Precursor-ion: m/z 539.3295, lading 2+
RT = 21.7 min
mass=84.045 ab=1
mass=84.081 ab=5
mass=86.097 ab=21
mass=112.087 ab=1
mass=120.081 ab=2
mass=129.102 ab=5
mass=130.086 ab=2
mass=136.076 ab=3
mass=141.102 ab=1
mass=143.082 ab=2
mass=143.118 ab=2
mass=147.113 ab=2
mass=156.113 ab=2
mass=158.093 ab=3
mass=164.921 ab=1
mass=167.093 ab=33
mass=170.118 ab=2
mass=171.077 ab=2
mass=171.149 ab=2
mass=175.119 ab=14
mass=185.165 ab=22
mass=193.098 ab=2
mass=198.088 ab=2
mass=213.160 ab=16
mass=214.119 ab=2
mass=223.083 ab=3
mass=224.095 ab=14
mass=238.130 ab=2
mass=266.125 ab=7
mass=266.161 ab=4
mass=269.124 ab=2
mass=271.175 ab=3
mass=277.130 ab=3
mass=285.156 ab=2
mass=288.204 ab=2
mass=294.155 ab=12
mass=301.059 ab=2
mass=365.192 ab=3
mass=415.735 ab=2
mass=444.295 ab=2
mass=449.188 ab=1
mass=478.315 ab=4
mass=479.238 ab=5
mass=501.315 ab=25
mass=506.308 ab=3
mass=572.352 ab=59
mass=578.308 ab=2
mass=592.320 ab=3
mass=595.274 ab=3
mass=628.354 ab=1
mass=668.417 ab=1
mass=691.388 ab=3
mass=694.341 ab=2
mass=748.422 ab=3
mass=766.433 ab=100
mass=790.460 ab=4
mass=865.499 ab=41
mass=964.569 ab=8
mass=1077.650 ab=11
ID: IVVH[Carbamidomethyl]AGGVIR (prob. 0.90)
Modified residues: carbamidomethylation on H4; Error: -0.9 ppm; Bonds covered: 9 of 9; Source protein: Titin (Ttn, A2ASS6); Position in protein: 18323-18332; Species: Mus musculus; Observed mass: 1076.644 Da; Order taken from the database: none
Ion assignments:
175.119 → y1+
288.204 → y2+
444.295 → y4+
501.315 → y5+
572.352 → y6+
766.433 → y7+
865.499 → y8+
964.569 → y9+
213.160 → b2+
506.308 → b4+
691.388 → b7+
790.460 → b8+
158.093 → y1-NH3+
271.175 → y2-NH3+
185.165 → a2+
478.315 → a4+
1077.650 → p+
214.119 → int GGV
238.130 → int H[Carbamidomethyl]A-CO
266.125 → int H[Carbamidomethyl]A
266.161 → int VH[Carbamidomethyl]-CO
285.156 → int AGGV
294.155 → int VH[Carbamidomethyl]
365.192 → int VH[Carbamidomethyl]A
86.097 → imm. L/I
112.087 → imm. R-NH3

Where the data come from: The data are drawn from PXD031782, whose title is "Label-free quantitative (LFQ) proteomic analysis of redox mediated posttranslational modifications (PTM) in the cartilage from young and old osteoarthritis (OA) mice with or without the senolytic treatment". The sample was sourced from Mus musculus. Conditions of this sample: strain: C57BL/6; material: knee joint cartilage; health: osteoarthritis (anterior cruciate ligament transection). Proteolytic enzyme: trypsin. The mass spectrometer was Q Exactive HF.